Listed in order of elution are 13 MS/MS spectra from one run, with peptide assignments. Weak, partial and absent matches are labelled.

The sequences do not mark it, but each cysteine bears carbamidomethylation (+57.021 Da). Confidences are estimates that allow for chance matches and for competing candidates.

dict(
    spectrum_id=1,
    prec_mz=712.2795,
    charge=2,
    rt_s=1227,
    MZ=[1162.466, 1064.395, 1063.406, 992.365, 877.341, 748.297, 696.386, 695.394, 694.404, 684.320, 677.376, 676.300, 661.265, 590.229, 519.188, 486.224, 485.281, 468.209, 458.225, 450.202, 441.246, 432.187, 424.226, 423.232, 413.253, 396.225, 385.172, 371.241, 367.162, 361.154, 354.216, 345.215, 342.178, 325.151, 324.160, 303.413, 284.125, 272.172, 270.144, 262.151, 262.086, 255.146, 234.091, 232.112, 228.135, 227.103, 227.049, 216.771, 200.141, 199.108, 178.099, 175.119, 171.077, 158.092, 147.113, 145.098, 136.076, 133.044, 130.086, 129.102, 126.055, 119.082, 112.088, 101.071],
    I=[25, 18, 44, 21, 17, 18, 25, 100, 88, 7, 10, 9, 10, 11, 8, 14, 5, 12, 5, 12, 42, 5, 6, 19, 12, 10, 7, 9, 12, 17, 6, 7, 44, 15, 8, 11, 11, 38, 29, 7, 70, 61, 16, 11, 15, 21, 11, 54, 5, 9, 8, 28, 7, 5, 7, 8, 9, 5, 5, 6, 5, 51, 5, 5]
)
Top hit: TCVADESAAN[Ammonia-loss]CDK (likely)
Fragment annotation: 262.086: b(2); 1063.406: y(10); 1162.466: y(11); 992.365: y(9); 748.297: y(7); 361.154: b(3); 877.341: y(8); 234.091: a(2); 590.229: y(5); 661.265: y(6); 519.188: y(4); 147.113: y(1); 129.102: y(1)-H2O; 133.044: imm(C(cam)); 432.187: b(4); 130.086: y(1)-NH3

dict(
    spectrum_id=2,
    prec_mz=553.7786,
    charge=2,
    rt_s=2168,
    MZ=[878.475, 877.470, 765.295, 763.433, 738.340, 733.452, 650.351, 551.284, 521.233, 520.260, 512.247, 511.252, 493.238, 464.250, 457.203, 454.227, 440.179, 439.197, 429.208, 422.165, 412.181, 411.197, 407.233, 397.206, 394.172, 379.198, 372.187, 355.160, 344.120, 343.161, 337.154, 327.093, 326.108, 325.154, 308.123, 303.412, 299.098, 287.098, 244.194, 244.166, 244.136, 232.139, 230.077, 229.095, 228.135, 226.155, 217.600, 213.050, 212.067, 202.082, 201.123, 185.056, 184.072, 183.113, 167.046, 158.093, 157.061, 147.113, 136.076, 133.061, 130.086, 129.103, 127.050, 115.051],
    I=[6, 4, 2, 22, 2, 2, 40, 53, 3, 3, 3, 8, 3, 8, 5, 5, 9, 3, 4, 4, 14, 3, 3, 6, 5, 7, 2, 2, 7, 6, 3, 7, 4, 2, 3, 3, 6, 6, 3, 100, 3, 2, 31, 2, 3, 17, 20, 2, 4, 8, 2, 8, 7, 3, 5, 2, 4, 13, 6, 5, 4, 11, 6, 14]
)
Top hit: GGN[Deamidated]NLVSGYPK (very likely)
Modifications: deamidation on N3
Calculated monoisotopic mass: 1105.5404 Da
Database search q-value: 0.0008
Species: Mus musculus
Stretches of unproven order: none
Fragment annotation: 244.166: y(2); 551.284: y(5); 650.351: y(6); 230.077: b(3); 763.433: y(7); 226.155: y(2)-H2O; 115.051: b(2); 147.113: y(1); 129.103: y(1)-H2O; 440.179: b(5)-NH3; 202.082: a(3); 464.250: y(4); 327.093: b(4)-NH3; 344.120: b(4); 136.076: imm(Y); 287.098: internal GN[Deamidated]N; 343.161: internal N[Deamidated]NL; 457.203: b(5); 877.470: y(8); 429.208: a(5); 212.067: b(3)-H2O; 130.086: y(1)-NH3; 326.108: b(4)-H2O; 228.135: internal NL; 407.233: y(3); 308.123: internal SGY; 439.197: b(5)-H2O; 213.050: b(3)-NH3

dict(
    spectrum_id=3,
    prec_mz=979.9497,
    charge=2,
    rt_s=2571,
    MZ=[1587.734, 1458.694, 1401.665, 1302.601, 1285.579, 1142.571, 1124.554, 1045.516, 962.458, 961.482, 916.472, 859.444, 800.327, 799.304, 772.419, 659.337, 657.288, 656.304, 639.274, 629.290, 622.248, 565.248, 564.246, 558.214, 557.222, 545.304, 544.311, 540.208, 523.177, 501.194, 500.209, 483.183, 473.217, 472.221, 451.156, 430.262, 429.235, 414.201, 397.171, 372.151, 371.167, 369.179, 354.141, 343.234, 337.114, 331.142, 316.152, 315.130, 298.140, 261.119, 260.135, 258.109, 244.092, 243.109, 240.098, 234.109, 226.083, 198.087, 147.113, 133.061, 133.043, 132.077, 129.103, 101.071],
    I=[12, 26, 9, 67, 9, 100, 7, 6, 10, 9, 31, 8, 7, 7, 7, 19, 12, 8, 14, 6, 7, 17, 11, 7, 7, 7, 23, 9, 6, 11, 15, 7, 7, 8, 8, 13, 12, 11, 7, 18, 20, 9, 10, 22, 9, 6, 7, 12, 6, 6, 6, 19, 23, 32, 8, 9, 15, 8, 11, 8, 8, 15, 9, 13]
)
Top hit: NQQEGVCPEGSIDNSPVK with an M+1 precursor (likely); else N[Deamidated]QQEGVCPEGSIDNSPVK (long shot)
Species: Mus musculus
Fragment annotation for the leading candidate: 1142.571: y(11); 1302.601: y(12); 243.109: b(2); 916.472: y(9); 1458.694: y(14); 544.311: y(5); 343.234: y(3); 371.167: b(3); 258.109: internal QE; 659.337: y(6); 226.083: b(2)-NH3; 500.209: b(4); 639.274: b(6)-NH3; 101.071: imm(Q); 430.262: y(4); 315.130: internal QEG; 1587.734: y(15); 414.201: internal QEGV; 147.113: y(1); 354.141: b(3)-NH3; 1401.665: y(13); 540.208: b(5)-NH3; 1285.579: y(12)-NH3; 129.103: y(1)-H2O; 656.304: b(6); 240.098: internal QE-H2O; 133.043: imm(C(cam)); 859.444: y(8); 316.152: internal SID; 1124.554: y(11)-H2O; 483.183: b(4)-NH3; 772.419: y(7); 799.304: b(7)-NH3; 1045.516: y(10); 298.140: internal SID-H2O

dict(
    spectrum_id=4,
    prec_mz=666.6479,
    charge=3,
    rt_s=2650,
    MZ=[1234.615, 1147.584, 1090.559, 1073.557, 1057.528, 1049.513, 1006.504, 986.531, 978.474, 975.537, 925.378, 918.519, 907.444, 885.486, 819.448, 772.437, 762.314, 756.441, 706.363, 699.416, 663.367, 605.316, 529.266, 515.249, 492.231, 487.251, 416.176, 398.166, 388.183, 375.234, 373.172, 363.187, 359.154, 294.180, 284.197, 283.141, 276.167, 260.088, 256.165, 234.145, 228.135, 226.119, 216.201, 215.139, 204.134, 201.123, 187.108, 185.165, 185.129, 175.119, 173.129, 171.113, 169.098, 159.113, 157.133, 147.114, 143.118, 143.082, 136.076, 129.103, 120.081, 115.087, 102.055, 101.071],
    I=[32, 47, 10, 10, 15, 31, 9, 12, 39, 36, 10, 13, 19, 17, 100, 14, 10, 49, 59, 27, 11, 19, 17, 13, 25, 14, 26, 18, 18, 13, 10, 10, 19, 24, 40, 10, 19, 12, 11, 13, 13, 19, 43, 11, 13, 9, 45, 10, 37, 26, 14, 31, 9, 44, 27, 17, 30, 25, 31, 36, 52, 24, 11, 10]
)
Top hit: no confident match

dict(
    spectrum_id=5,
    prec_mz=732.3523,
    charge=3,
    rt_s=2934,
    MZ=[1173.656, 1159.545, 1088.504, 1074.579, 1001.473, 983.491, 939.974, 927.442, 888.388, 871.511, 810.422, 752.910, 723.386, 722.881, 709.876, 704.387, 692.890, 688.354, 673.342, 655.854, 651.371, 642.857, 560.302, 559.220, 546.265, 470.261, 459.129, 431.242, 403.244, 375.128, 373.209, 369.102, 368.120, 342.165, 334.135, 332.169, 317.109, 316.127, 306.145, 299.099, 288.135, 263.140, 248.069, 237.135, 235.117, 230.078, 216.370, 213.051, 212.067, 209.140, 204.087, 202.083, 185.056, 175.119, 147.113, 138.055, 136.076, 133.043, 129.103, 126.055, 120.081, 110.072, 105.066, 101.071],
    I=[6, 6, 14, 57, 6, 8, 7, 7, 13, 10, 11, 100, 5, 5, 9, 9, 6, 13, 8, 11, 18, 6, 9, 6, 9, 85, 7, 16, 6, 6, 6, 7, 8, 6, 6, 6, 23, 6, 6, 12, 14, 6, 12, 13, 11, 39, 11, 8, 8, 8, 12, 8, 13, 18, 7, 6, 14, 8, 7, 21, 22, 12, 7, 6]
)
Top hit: DNSCVDPPHVPN[HexNAc]ATIVTR (likely); else DNSCVDPPHVPNATIVT[HexNAc]R (long shot); else DNSCVDPPHVPNAT[HexNAc]IVTR (long shot)
Localization is not certain.
Species: Mus musculus
Fragment annotation for the leading candidate: 752.910: y(12)^2+; 1074.579: y(8); 230.078: b(2); 317.109: b(3); 175.119: y(1); 431.242: internal PPHV; 237.135: internal HV; 248.069: internal SC; 110.072: imm(H); 299.099: b(3)-H2O; 655.854: y(10)^2+; 235.117: internal PH; 810.422: y(13)^2+; 704.387: y(11)^2+; 133.043: imm(C(cam)); 202.083: a(2); 213.051: b(2)-NH3; 983.491: y(16)^2+; 209.140: internal HV-CO; 212.067: b(2)-H2O; 939.974: y(15)^2+; 459.129: b(4)-H2O; 1173.656: y(9)

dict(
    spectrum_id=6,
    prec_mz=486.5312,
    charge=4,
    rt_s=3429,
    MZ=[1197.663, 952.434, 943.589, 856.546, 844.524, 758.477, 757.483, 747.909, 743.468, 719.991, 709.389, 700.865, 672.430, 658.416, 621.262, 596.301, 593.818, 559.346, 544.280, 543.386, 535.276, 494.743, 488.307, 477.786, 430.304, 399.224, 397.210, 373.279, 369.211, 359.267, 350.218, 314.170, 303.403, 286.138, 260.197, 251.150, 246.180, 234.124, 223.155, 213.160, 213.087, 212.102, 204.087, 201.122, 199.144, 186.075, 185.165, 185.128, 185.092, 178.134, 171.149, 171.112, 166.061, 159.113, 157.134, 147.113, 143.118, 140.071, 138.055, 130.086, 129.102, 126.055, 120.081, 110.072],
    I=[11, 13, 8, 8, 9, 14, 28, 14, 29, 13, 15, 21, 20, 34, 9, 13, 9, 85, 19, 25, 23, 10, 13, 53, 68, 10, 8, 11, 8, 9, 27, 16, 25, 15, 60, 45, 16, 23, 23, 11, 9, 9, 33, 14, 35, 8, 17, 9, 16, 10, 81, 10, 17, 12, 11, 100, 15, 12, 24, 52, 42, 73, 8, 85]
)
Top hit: VVLHPN[HexNAc]HSVVDIGLIK (likely); else VVLHPNHS[HexNAc]VVDIGLIK (long shot)
Localization is not certain.
Species: Mus musculus
Fragment annotation for the leading candidate: 147.113: y(1); 110.072: imm(H); 171.149: a(2); 430.304: y(4); 260.197: y(2); 130.086: y(1)-NH3; 251.150: internal LH; 129.102: y(1)-H2O; 199.144: b(2); 658.416: y(6); 757.483: y(7); 350.218: internal VLH; 543.386: y(5); 535.276: b(8)-H2O^2+; 223.155: internal LH-CO; 700.865: b(11)^2+; 544.280: b(8)^2+; 185.165: internal VL-CO; 314.170: internal VVD; 143.118: internal IG-CO; 286.138: internal DIG; 747.909: y(12)^2+; 373.279: y(3); 213.160: internal VL; 171.112: internal IG; 399.224: internal DIGL; 593.818: b(9)^2+; 856.546: y(8); 943.589: y(9)

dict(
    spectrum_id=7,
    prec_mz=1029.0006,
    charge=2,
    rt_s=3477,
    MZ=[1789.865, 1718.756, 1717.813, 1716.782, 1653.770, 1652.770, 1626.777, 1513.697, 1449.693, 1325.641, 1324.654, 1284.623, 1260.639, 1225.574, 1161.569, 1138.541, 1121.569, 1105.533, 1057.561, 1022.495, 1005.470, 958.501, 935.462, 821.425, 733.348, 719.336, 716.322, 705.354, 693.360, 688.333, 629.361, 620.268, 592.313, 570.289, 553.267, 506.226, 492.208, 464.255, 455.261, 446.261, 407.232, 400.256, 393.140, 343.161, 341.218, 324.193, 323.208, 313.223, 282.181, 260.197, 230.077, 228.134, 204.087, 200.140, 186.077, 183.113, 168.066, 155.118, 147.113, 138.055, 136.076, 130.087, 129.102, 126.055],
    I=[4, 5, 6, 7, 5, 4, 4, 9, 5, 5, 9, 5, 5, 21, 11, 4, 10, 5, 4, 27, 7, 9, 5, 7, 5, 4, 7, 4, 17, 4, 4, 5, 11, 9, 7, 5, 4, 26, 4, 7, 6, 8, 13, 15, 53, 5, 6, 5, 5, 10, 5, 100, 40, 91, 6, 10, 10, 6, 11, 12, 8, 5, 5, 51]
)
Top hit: NLINDYVSN[HexNAc]QTQGM[Oxidation]IK (toss-up); else NLINDYVS[HexNAc]NQTQGM[Oxidation]IK (long shot)
Localization is not certain.
Fragment annotation for the leading candidate: 228.134: b(2); 200.140: a(2); 341.218: b(3); 464.255: y(4); 1225.574: y(9); 693.360: y(6); 343.161: internal IND; 393.140: internal NDY; 147.113: y(1); 1161.569: y(9)-CH4SO; 592.313: y(5); 260.197: y(2); 1324.654: y(10); 570.289: b(5); 136.076: imm(Y); 400.256: y(4)-CH4SO; 553.267: b(5)-NH3; 821.425: y(7); 716.322: b(6)-NH3; 1716.782: y(13); 407.232: y(3); 323.208: b(3)-H2O; 129.102: y(1)-H2O; 324.193: b(3)-NH3; 733.348: b(6); 130.087: y(1)-NH3; 230.077: internal ND; 1653.770: y(13)-CH4SO 13C; 1260.639: y(10)-CH4SO; 313.223: a(3); 506.226: internal INDY; 629.361: y(6)-CH4SO; 455.261: b(4); 1138.541: y(8); 705.354: a(6); 492.208: internal NDYV; 1652.770: y(13)-CH4SO

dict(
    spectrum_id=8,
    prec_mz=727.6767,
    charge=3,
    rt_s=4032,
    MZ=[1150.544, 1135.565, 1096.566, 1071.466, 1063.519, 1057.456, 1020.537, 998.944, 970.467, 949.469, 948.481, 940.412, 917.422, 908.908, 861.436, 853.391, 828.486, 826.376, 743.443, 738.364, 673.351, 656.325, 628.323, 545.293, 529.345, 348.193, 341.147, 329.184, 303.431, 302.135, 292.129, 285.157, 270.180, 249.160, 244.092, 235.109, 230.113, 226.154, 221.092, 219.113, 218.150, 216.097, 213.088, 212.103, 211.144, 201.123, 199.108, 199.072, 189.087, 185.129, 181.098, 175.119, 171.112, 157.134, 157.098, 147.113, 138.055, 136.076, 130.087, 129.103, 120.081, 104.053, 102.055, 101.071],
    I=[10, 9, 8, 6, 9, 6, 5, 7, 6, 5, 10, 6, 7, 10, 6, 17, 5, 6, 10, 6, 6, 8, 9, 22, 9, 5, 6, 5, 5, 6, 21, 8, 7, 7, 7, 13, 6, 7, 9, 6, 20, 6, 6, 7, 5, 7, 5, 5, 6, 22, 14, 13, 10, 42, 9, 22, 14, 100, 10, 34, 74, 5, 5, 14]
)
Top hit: ALYQTEAFTADFQQPTEAK plus a sodium ion in place of a proton (+21.982 Da), site not determined (very likely)
Species: Mus musculus
Fragment annotation: 136.076: imm(Y); 120.081: imm(F); 157.134: a(2); 129.103: y(1)-H2O; 545.293: y(5); 147.113: y(1); 185.129: b(2); 292.129: internal YQ; 218.150: y(2); 853.391: y(15)^2+; 181.098: internal PT-H2O; 101.071: imm(Q); 948.481: y(8); 130.087: y(1)-NH3; 908.908: y(16)-NH3^2+; 171.112: internal PT-CO; 656.325: y(6)-NH3; 212.103: internal QT-H2O; 998.944: y(17)^2+; 201.123: y(2)-NH3; 917.422: y(16)^2+; 219.113: internal AF; 302.135: internal TEA; 230.113: internal QT; 673.351: y(6); 102.055: imm(E); 329.184: y(3)-H2O; 348.193: b(3); 199.108: internal PT

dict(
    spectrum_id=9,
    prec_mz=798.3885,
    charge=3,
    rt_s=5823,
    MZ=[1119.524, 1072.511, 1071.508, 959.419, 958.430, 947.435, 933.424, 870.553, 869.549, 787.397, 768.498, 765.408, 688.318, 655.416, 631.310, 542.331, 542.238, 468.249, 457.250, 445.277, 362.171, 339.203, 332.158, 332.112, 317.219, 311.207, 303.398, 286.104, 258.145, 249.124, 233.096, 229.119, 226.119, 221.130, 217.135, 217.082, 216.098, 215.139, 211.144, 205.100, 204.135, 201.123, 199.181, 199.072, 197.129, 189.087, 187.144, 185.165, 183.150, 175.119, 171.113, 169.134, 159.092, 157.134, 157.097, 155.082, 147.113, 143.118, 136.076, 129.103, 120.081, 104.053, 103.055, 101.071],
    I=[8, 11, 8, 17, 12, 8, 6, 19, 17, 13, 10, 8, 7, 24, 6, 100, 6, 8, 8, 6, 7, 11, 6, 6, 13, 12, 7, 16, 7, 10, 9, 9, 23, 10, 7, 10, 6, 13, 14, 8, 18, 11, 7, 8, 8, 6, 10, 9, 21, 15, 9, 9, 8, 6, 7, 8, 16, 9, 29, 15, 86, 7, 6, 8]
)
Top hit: TMAFLEEELPITACGVYTYGK (very likely)
Modifications: only the fixed ones
Calculated monoisotopic mass: 2392.1331 Da
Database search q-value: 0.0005
Species: Mus musculus
Stretches of unproven order: T1-M2, A3-I11, T12-A13, G15-V16, T18-Y19
Fragment annotation: 120.081: imm(F); 136.076: imm(Y); 204.135: y(2); 147.113: y(1); 129.103: y(1)-H2O; 787.397: y(7); 1072.511: y(19)-NH3^2+; 233.096: b(2); 947.435: y(8); 468.249: y(4); 1119.524: y(10); 205.100: a(2); 104.053: imm(M); 631.310: y(5)

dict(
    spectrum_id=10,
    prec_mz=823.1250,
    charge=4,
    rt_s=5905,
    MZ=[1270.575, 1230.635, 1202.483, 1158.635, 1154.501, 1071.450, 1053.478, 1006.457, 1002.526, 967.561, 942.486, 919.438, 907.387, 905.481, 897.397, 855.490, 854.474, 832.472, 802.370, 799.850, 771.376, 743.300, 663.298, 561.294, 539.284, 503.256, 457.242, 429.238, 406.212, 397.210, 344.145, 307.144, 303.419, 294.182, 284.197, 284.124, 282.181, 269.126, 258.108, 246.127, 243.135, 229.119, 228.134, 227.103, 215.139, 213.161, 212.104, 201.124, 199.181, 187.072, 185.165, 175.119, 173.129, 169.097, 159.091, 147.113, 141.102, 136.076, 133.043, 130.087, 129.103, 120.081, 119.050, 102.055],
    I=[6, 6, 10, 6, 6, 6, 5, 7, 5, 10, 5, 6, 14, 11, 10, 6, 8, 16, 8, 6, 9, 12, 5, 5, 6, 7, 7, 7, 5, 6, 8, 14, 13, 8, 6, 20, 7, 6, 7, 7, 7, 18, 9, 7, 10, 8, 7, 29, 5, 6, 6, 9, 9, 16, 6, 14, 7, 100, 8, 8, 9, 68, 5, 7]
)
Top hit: CLSEVEHDTMPADLPAIAADFVEDQEVCK (very likely)
Modifications: only the fixed ones
Calculated monoisotopic mass: 3288.4625 Da
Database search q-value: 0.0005
Species: Mus musculus
Stretches of unproven order: C1-T9, P11-D13, P15-F21, E23-E26
Fragment annotation: 120.081: imm(F); 284.124: internal PAD; 147.113: y(1); 307.144: y(2); 907.387: y(7); 743.300: b(13)^2+; 1202.483: b(10); 129.103: y(1)-H2O; 344.145: internal VED; 130.087: y(1)-NH3; 133.043: a(1); 1006.457: y(8); 282.181: internal LPA; 102.055: imm(E); 258.108: internal AAD; 246.127: a(2); 429.238: internal LSEV; 539.284: internal PAIAAD; 799.850: b(14)^2+; 397.210: internal PADL; 1071.450: b(9); 406.212: y(3)

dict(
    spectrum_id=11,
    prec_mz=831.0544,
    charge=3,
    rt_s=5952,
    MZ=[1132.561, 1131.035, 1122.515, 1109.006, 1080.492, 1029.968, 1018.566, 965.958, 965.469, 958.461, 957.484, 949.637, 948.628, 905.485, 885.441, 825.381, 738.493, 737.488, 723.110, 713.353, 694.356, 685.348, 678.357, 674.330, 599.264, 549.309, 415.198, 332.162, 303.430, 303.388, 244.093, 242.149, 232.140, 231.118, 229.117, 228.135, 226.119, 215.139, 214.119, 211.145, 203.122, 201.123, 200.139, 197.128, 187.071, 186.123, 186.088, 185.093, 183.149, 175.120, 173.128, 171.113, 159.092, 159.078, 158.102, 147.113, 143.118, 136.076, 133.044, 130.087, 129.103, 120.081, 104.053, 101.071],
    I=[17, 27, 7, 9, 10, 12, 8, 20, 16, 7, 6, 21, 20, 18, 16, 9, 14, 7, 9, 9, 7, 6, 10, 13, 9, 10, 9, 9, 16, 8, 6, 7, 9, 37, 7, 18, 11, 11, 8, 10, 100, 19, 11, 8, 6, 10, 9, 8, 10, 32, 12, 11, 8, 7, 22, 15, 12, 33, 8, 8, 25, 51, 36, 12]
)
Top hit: none found

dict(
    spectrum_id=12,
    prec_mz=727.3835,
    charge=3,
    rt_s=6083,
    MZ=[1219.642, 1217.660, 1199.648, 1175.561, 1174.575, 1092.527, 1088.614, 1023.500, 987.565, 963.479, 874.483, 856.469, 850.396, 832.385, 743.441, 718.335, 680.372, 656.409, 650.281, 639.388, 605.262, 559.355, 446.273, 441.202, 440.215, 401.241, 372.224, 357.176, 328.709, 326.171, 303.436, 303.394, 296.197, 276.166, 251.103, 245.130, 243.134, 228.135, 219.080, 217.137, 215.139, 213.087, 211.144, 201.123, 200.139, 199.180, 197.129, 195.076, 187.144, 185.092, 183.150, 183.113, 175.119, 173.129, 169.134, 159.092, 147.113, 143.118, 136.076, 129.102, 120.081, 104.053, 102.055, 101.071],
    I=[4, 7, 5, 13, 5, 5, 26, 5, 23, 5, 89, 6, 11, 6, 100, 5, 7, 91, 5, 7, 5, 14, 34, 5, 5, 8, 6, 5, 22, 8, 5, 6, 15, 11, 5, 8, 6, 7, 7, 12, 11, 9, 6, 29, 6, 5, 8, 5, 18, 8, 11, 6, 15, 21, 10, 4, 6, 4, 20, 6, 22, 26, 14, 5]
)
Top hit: LSISGNYN[Deamidated]LETLMSPLGITR (toss-up); else LSISGN[Deamidated]YNLETLMSPLGITR (toss-up)
Localization is not certain.
Species: Mus musculus
Fragment annotation for the leading candidate: 743.441: y(7); 656.409: y(6); 874.483: y(8); 446.273: y(4); 201.123: b(2); 1088.614: y(10); 104.053: imm(M); 987.565: y(9); 328.709: y(6)^2+; 173.129: a(2); 136.076: imm(Y); 187.144: internal TL-CO; 296.197: b(3)-H2O; 175.119: y(1); 559.355: y(5); 102.055: imm(E); 1175.561: b(11)-H2O; 217.137: internal LM-CO; 850.396: b(8); 215.139: internal TL; 183.150: internal PL-CO; 276.166: y(2); 185.092: internal SP; 401.241: b(4); 197.129: internal TL-H2O; 245.130: internal LM; 639.388: y(6)-NH3; 1217.660: y(11); 219.080: internal MS; 372.224: y(7)^2+; 183.113: b(2)-H2O; 832.385: b(8)-H2O; 243.134: internal LE; 856.469: y(8)-H2O; 211.144: internal PL; 718.335: b(7)-NH3; 1199.648: y(11)-H2O; 963.479: b(9); 1092.527: b(10)

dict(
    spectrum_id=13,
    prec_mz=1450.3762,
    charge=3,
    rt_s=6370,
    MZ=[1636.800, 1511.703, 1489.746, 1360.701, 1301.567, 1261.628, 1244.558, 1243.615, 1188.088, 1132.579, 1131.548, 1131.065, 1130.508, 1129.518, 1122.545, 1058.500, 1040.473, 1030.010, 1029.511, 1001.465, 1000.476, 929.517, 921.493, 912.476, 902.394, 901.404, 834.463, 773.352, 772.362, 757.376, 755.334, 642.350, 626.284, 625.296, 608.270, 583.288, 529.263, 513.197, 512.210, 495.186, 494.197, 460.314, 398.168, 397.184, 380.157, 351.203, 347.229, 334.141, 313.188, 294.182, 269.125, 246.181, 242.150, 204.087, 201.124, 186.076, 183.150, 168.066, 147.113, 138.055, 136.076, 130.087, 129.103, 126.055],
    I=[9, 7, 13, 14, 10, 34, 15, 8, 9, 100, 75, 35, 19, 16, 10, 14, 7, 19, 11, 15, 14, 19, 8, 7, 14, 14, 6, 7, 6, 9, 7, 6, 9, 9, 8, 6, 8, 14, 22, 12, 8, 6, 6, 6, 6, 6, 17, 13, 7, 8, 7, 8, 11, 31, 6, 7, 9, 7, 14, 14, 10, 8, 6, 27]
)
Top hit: IQATDLDGDEWGPITYSLLPGNGADLFEVEPNSGN[HexNAc]LTVK (very likely)
Modifications: an N-acetylhexosamine on N35
Calculated monoisotopic mass: 4348.0911 Da
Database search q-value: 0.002
Species: Mus musculus
Stretches of unproven order: I1-Q2, T4-D5, G8-W11, P13-I14, T15-L19, P20-L26, P31-N32, G34-N35
Fragment annotation: 1132.579: y(9); 1131.065: y(20)^2+; 1261.628: y(10); 512.210: internal PGNGAD; 347.229: y(3); 1244.558: b(11); 147.113: y(1); 1360.701: y(11); 1489.746: y(12); 242.150: b(2); 136.076: imm(Y); 1122.545: y(20)-NH3^2+; 1301.567: b(12); 757.376: b(7); 1636.800: y(13); 921.493: y(7); 246.181: y(2); 1243.615: y(10)-H2O; 529.263: b(5); 130.087: y(1)-NH3; 1511.703: b(14); 269.125: internal PGN; 313.188: b(3); 642.350: b(6); 834.463: y(6); 397.184: internal PGNGA; 460.314: y(4); 129.103: y(1)-H2O; 201.124: internal SL

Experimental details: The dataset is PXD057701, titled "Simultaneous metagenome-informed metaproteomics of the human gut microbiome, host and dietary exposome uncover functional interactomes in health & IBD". Species listed for the study: Homo sapiens and Mus musculus. Stool lysed in 5% SDS, S-trap tryptic digestion, Oasis HLB cleanup; nanoUPLC HSS T3 C18, 155 min gradient; Q Exactive HF-X data-dependent Top10 label-free acquisition. The peptides result from digestion with trypsin. The spectra were recorded with HCD fragmentation.